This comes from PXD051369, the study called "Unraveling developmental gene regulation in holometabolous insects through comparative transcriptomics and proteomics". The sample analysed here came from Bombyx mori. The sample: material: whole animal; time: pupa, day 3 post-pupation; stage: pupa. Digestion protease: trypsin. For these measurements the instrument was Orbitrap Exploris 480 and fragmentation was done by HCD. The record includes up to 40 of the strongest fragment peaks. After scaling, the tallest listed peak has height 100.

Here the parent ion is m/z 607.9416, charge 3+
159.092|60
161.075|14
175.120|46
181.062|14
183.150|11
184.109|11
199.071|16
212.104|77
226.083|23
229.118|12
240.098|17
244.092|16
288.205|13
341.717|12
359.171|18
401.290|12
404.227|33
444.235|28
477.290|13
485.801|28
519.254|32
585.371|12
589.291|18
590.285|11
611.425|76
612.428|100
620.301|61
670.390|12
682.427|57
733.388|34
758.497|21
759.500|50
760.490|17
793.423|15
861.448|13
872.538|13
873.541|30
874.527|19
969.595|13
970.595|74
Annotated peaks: {"y1 +R": 175.120, "y4 +AAS": 404.227, "y5 +D": 519.254, "y6 +T": 620.301, "y7 +L": 733.388, "y8 +Q": 861.448, "a2": 161.075, "imm. W": 159.092}
Candidate: GMWEEAEQQLTDAASR
Match confidence: good
PTMs: none
Matched intensity: 25%
Cleavages seen: 6 of 15
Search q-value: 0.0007
Organism: Bombyx mori
Observed mass: 1820.803 Da
Stretches of unproven order: G1-Q8, A13-S15
Further peaks fit a co-eluting peptide: ENPNFPILIR, 2+, precursor 606.84. Ions: b2 244.092, y2 288.205, y3 401.290, y5 611.425, y6 758.497, y7 872.538, y8 969.595